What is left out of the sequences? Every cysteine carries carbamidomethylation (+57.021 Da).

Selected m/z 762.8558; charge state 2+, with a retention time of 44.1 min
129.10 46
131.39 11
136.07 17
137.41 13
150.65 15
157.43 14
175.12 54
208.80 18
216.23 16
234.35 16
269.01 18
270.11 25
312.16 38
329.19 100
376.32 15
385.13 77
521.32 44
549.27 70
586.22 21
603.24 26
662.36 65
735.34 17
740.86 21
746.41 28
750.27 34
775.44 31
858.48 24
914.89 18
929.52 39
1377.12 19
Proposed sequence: (+26.02)-ENDFAM(+15.99)ILGYPGR
Match confidence: highly likely
Competing matches: none close
Calculated mass: 1523.7079 Da | Precursor mass error: -7.1 ppm | Intensity explained: 63% | Organism: Flavobacterium johnsoniae | Precursor neutral mass: 1523.697 Da | Residues whose order the peaks leave open: E1-N2, F4-A5, G9-Y10, P11-G12
Annotated peaks:
136.07 immonium Y
175.12 y1
270.11 b2
312.16 y3-NH3
329.19 y3
385.13 b3
549.27 y5
603.24 b5
662.36 y6
750.27 b6
775.44 y7
858.48 y8-CH4SO
929.52 y9-CH4SO

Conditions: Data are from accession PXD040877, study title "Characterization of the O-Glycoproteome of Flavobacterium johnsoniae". The origin of the sample is Flavobacterium johnsoniae UW101. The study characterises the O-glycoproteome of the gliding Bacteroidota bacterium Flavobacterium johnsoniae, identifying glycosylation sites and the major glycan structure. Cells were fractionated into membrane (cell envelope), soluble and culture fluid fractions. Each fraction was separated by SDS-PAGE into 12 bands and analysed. Sample details: strain: UW101; material: soluble fraction; extract: SDS-PAGE gel bands, trypsin digest. The proteins underwent trypsin digestion. Measured on Orbitrap Fusion Lumos.